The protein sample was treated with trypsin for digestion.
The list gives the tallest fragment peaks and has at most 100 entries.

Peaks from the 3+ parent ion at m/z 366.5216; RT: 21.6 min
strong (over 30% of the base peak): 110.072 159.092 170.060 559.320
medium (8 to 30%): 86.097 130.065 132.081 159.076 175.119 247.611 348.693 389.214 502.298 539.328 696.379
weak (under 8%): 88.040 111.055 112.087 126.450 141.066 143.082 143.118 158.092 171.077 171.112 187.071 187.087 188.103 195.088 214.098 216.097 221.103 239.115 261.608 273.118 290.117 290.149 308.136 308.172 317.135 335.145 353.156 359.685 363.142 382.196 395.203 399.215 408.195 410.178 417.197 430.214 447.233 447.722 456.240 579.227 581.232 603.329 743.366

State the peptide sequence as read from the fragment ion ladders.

From precursor m/z 366.5216 and charge 3+, the neutral mass comes to 1096.543 Da.

Series: y; read from: C-terminus; start: water plus a proton (19.018):
y1 175.119: +156.101 = R
y2 290.149: +115.030 = D
y3 389.214: +99.065 = V
y4 502.298: +113.084 = L/I
y5 559.320: +57.022 = G
y6 696.379: +137.059 = H
Going from the last y ion to the whole peptide (MH+): 401.17 = residues not identified by this step

The steps fix [401.17]HGLVDR, where a mass stands for residues that they leave open. I and L are not distinguished.

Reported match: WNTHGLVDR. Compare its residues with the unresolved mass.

Gap 401.17 -> WNT (401.170)
The whole peptide comes to 1096.541 Da, against 1096.543 measured.

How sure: almost certain
Identified fragments:
mz,ion
86.097,imm L/I
88.040,imm D
110.072,imm H
112.087,imm R-NH3
143.118,int(GL-CO)
158.092,y1-NH3
159.092,imm W
171.112,int(GL)
175.119,y1
188.103,int(NT-CO)
195.088,int(HG)
216.097,int(NT)
221.103,int(TH-H2O)
239.115,int(TH)
261.608,b4-NH3(2+)
273.118,y2-NH3
290.117,b5-NH3(2+)
290.149,y2
308.172,int(HGL)
335.145,int(NTH-H2O)
348.693,y6(2+)
353.156,int(NTH)
389.214,y3
399.215,y7(2+)
410.178,int(NTHG)
447.233,y8-H2O(2+)
447.722,y8-NH3(2+)
456.240,y8(2+)
502.298,y4
559.320,y5
579.227,b5-NH3
696.379,y6